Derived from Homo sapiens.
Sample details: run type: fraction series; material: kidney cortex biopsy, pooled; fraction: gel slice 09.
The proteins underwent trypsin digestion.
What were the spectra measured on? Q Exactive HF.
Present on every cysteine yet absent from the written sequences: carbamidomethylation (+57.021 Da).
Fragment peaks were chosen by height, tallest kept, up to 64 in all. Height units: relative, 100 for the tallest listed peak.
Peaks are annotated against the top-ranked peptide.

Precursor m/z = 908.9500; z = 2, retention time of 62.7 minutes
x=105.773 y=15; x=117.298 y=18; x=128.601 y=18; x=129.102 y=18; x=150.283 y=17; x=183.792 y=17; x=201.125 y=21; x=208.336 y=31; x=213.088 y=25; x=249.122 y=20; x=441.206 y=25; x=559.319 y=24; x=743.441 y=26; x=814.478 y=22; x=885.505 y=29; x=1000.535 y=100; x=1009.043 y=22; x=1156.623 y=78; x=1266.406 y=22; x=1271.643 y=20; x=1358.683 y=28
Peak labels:
* 1000.535 = y10
* 1156.623 = y12
* 885.505 = y9
* 1358.683 = y14
* 743.441 = y7
* 213.088 = b2-18
* 441.206 = b4-18
* 559.319 = y5
* 814.478 = y8
* 1271.643 = y13
Peptide call: ETLDSDGVDAAALAELAR, 0.90
Formula: C75H125N21O31 | Theoretical neutral mass: 1815.8850 Da | Explained intensity: 63% | Backbone bonds with an ion: 8 of 17 | Taxon: Homo sapiens | Precursor neutral mass: 1815.885 Da